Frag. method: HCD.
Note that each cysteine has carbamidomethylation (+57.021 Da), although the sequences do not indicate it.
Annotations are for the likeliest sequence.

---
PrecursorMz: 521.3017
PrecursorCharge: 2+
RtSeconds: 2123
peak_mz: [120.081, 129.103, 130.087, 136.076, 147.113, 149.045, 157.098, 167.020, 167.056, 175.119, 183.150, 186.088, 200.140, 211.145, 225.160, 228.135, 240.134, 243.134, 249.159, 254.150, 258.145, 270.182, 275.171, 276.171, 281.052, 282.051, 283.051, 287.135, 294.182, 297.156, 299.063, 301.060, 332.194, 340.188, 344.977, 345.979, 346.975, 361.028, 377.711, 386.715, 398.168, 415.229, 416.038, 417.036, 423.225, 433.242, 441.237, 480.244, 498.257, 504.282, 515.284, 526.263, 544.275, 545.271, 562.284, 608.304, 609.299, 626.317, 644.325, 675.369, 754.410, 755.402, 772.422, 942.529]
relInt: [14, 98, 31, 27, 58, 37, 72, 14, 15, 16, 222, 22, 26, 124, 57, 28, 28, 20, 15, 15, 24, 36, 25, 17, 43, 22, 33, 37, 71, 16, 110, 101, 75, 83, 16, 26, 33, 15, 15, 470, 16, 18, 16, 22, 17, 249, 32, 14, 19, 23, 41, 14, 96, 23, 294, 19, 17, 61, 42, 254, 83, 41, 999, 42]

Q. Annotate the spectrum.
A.
* 129.103 = a2
* 130.087 = y1-NH3
* 147.113 = y1
* 157.098 = b2
* 183.150 = internal IP-CO
* 186.088 = internal GQ
* 211.145 = internal IP
* 243.134 = internal LE
* 258.145 = y2-NH3
* 270.182 = b3
* 275.171 = y2
* 287.135 = internal TGQ
* 332.194 = y3
* 340.188 = internal PLE
* 377.711 = y7-H2O²⁺
* 386.715 = y7²⁺
* 415.229 = y4-H2O
* 433.242 = y4
* 441.237 = internal PLET
* 498.257 = internal PLETG
* 544.275 = y5-H2O
* 562.284 = y5
* 626.317 = internal PLETGQ
* 675.369 = y6
* 754.410 = y7-H2O
* 755.402 = y7-NH3
* 772.422 = y7
* 942.529 = y9

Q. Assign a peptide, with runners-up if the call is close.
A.
1. VGIPLETGQK - 0.99